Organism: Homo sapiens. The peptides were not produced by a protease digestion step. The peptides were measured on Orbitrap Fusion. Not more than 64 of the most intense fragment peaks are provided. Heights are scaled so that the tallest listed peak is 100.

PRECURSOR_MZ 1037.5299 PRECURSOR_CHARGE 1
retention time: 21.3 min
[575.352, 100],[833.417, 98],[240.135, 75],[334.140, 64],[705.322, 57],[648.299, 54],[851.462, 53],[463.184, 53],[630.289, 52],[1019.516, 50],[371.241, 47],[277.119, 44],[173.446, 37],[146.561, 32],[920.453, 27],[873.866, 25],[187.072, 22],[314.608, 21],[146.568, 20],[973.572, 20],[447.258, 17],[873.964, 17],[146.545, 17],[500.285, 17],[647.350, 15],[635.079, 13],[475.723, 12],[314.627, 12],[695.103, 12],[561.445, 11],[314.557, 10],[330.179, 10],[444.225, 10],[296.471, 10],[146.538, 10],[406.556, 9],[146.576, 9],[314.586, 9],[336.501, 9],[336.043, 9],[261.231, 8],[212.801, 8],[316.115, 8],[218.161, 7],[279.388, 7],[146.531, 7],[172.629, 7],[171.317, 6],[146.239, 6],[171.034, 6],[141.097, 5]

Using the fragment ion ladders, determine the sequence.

With m/z 1037.5299 and charge 1+, the precursor has a neutral mass of 1036.523 Da.

y ladder as read from the C-terminus, with water plus a proton (19.018) as the base:
y(n) 447.258: +428.240 = a stretch of undetermined residues
y(n) 575.352: +128.094 = K
y(n) 851.462: +276.110 = maybe E + F; order not shown
Intact peptide (MH+) less the final y ion: 186.07 = maybe W, or A + D, or E + G; order not shown

b ions in order from the N-terminus, measured from a proton (1.007):
b(n) 187.072: +186.065 = maybe W, or A + D, or E + G; order not shown
b(n) 334.140: +147.068 = F
b(n) 463.184: +129.044 = E
b(n) 648.299: +185.115 = maybe G + K; order not shown
b(n) 705.322: +57.023 = G
b(n) 833.417: +128.095 = K
b(n) 920.453: +87.036 = S
Delta (MH+ - H2O - last b): 99.07 = V

Between the cleavages of b 648.299 and y 447.258, by the precursor mass: 57.02 = G

Sequence with mass gaps: <gap 186.065>FEKGGKSV.

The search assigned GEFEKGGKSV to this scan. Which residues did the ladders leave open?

186.065: GE, 186.064 by calculation
Peptide mass: 1036.519 Da (calculated).

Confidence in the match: 0.99
Peak labels:
- 575.352: y6+
- 833.417: b8+
- 334.140: b3+
- 705.322: b7+
- 648.299: b6+
- 851.462: y8+
- 463.184: b4+
- 630.289: b6-H2O+
- 1019.516: parent-H2O+
- 371.241: int. KGGK
- 277.119: int. EF
- 920.453: b9+
- 187.072: b2+
- 447.258: y5+
- 330.179: int. GGKS